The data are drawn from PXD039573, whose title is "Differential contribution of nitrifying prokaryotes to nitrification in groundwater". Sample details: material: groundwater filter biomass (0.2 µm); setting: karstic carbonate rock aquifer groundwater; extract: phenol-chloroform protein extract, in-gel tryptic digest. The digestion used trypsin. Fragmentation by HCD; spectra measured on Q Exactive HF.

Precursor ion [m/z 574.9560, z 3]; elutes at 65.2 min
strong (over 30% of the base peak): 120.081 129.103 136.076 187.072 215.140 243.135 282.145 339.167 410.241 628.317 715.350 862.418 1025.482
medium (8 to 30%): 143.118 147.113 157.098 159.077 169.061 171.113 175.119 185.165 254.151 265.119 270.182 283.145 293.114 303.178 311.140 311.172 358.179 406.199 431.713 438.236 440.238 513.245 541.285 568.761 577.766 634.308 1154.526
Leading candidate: EGLGVLEYFSSTHGAR (99%)
Chemical formula: C76H115N21O25
Error: +5.1 ppm
Order not shown by the fragments: E1-G2, L3-V5, G14-A15
Assignments:
175.12 y1
303.18 y3
440.24 y4
541.29 y5
628.32 y6
715.35 y7
358.18 y7²⁺
862.42 y8
431.71 y8²⁺
1025.48 y9
513.25 y9²⁺
1154.53 y10
577.77 y10²⁺
634.31 y11²⁺
187.07 b2
568.76 y10-H2O²⁺
169.06 b2-H2O
282.15 b3-H2O
339.17 b4-H2O
438.24 b5-H2O
159.08 a2
129.10 internal GV-CO
143.12 internal GL-CO
157.10 internal GV
171.11 internal GL
215.14 internal LE-CO
243.14 internal LE
265.12 internal EY-CO
270.18 internal LGV
283.15 internal YF-CO
293.11 internal EY
311.14 internal YF
406.20 internal LEY
120.08 imm(F)
136.08 imm(Y)